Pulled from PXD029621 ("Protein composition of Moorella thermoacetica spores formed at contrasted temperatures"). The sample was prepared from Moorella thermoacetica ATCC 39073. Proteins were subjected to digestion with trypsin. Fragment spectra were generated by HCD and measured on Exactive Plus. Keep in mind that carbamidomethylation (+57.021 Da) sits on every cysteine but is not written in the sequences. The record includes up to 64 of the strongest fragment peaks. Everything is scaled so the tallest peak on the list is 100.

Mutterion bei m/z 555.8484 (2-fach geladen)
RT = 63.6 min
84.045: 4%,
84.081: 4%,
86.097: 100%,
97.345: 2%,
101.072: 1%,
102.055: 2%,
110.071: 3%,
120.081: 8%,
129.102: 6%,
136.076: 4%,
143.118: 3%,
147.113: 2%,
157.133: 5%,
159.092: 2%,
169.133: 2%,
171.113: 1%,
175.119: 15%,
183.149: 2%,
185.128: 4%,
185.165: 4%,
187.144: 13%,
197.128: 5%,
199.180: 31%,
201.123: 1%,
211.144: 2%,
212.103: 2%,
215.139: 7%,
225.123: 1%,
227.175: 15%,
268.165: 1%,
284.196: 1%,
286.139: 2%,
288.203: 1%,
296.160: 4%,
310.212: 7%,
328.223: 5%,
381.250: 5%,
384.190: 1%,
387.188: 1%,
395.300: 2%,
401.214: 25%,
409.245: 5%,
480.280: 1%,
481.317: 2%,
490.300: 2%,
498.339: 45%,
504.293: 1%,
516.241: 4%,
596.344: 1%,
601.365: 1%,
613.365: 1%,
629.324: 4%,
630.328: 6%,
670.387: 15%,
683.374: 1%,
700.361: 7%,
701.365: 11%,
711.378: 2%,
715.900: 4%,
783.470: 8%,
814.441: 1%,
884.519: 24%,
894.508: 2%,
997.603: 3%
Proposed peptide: ILTLGDPLLR (tentative, 50%) or ILTLGDPILR (tentative, 50%)
The I/L forms fit the peaks equally well.
Fragment matches (first sequence): immonium L/I (86.097); LG-CO internal (143.118); LG internal (171.113); y1 (175.119); PL-CO internal (183.149); LT-CO internal (187.144); LT-H2O internal (197.128); a2 (199.180); PL internal (211.144); LT internal (215.139); b2 (227.175); LGD internal (286.139); y2 (288.203); b3-H2O (310.212); b3 (328.223); TLGD internal (387.188); y4-NH3 (481.317); y9-H2O^2 (490.300); y4 (498.339); y5-NH3 (596.344); y6 (670.387); y7 (783.470); y8 (884.519); y9 (997.603)